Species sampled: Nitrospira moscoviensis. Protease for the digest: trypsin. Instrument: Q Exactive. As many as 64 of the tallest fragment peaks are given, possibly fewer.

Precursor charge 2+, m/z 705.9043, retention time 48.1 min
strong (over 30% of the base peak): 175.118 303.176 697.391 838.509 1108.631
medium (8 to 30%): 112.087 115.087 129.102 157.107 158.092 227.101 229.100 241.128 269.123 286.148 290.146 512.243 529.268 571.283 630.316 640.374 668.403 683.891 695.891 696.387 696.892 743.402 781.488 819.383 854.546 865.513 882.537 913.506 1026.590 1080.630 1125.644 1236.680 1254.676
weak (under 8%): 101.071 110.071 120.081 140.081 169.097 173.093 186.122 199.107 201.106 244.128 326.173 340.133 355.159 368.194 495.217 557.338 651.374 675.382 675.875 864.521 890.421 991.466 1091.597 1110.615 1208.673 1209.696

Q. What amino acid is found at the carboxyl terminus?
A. That is arginine (R).

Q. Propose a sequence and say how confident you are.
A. {"REVLGLLTPEQR": "secure"}

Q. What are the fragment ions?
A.
| m/z | ion |
|---|---|
| 101.071 | imm(Q) |
| 112.087 | imm(R-NH3) |
| 157.107 | y1-H2O |
| 158.092 | y1-NH3 |
| 175.118 | y1 |
| 199.107 | internal TP |
| 227.101 | internal PE |
| 269.123 | b2-NH3 |
| 286.148 | b2 |
| 303.176 | y2 |
| 355.159 | internal PEQ |
| 368.194 | b3-NH3 |
| 512.243 | y4-NH3 |
| 529.268 | y4 |
| 630.316 | y5 |
| 651.374 | b6-NH3 |
| 668.403 | b6 |
| 696.892 | precursor-H2O^2 |
| 697.391 | precursor-NH3^2 |
| 743.402 | y6 |
| 781.488 | b7 |
| 854.546 | a8 |
| 864.521 | b8-H2O |
| 865.513 | b8-NH3 |
| 882.537 | b8 |
| 913.506 | y8 |
| 1026.590 | y9 |
| 1080.630 | a10 |
| 1091.597 | b10-NH3 |
| 1108.631 | b10 |
| 1125.644 | y10 |
| 1236.680 | b11 |